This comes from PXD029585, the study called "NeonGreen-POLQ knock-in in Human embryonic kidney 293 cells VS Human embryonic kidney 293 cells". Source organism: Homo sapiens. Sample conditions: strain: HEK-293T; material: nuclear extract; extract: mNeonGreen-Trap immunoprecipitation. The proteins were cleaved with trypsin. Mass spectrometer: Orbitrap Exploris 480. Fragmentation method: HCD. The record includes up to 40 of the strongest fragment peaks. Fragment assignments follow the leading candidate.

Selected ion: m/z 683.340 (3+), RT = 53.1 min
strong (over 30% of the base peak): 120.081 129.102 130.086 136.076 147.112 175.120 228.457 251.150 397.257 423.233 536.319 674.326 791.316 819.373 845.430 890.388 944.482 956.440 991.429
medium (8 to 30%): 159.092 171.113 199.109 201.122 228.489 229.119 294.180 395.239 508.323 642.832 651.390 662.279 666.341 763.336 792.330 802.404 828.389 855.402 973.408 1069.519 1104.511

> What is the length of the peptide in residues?
Number of residues: 18.

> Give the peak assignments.
120.08 (immonium F); 129.10 (y1-H2O+); 130.09 (y1-NH3+); 147.11 (y1+); 294.18 (y2+); 662.28 (b6+); 791.32 (b7+); 819.37 (b15-H2O++); 828.39 (b15++); 845.43 (y7+); 890.39 (b8+); 944.48 (y8+); 973.41 (b9-H2O+); 991.43 (b9+); 1104.51 (b10+)

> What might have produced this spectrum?
MRMDAGEVTLVNHNSVFK (confidence 99%)

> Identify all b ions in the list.
b6, b7, b8, b9, b10 and b15.